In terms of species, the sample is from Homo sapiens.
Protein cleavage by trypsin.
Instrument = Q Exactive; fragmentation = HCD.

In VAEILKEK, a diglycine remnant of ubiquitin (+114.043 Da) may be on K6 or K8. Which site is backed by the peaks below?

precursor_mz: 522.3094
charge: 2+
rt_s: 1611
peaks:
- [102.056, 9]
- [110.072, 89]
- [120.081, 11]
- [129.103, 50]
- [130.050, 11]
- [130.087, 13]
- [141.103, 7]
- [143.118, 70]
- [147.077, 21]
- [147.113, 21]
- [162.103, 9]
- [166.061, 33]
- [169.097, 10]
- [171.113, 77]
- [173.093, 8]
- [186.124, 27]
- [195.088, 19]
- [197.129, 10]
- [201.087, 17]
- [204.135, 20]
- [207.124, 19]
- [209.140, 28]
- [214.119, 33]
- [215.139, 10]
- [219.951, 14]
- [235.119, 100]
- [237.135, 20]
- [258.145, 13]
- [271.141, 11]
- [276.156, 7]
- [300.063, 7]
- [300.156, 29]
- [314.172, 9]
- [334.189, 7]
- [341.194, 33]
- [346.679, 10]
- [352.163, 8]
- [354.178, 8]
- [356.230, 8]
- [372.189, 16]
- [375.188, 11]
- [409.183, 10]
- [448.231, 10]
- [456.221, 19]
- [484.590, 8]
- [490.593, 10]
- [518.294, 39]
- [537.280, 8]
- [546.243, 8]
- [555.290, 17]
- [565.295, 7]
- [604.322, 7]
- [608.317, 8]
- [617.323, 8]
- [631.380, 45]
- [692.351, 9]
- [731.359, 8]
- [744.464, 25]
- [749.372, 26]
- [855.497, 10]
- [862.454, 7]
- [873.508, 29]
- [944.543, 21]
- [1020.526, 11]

It is K6, and not K8, that fits y1 at 147.113 and y2 at 276.156. site: K6 | peptide: VAEILK[+114.0429]EK.

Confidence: secure, 99%
Interpreted peaks:
mz,ion
102.056,imm. E
129.103,y1-18
130.087,y1-17
143.118,a2
147.113,y1
171.113,b2
258.145,y2-18
276.156,y2
300.156,b3
314.172,int. AEI
518.294,y3
631.380,y4
744.464,y5
855.497,y6-18
873.508,y6
944.543,y7